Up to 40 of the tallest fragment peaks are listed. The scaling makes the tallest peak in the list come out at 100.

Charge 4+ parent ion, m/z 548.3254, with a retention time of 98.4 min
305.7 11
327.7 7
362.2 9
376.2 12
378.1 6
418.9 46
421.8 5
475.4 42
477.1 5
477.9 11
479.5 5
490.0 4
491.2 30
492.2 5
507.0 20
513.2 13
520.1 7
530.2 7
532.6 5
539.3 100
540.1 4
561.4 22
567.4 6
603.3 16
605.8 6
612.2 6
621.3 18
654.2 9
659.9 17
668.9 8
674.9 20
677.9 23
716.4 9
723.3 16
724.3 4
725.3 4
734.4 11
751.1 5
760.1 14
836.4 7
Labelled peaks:
y1 376.2
y2 491.2
y3 654.2
y3 2+ 327.7
y4 2+ 378.1
y5 2+ 421.8
y9 2+ 621.3
y10 2+ 677.9
y11 2+ 734.4
b3 513.2
b4 2+ 305.7
b5 723.3
b5 2+ 362.2
b6 836.4
b6 2+ 418.9
b7 2+ 475.4
b8 2+ 532.6
b11 2+ 674.9
b13-H2O 2+ 760.1
y2 isotope 492.2
b5 isotope 724.3
Sequence: [+229.1629]-AIVPILLDANVSTYDK[+229.1629]
Chance of being right: 0.99
Elemental formula: C95[13C]8H170N20[15N]2O29 | Mass error: +0.5 ppm | Share of listed intensity explained: 55% | Backbone bonds with an ion: 11 of 15 | From protein: Syntaxin-binding protein 1 (Stxbp1, O08599) | Stretches of unproven order: A1-V3, A9-V11

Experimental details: Sample: Mus musculus. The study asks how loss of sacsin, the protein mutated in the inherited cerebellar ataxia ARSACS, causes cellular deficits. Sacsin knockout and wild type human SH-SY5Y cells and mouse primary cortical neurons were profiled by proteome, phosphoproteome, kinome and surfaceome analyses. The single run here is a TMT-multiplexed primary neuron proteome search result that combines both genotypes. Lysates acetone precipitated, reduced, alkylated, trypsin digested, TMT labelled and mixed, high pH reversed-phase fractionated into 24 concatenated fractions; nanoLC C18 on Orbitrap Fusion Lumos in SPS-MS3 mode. For digestion, trypsin was used. Fragmentation = CID. Fragments were measured at unit resolution, so match them within 0.5 m/z.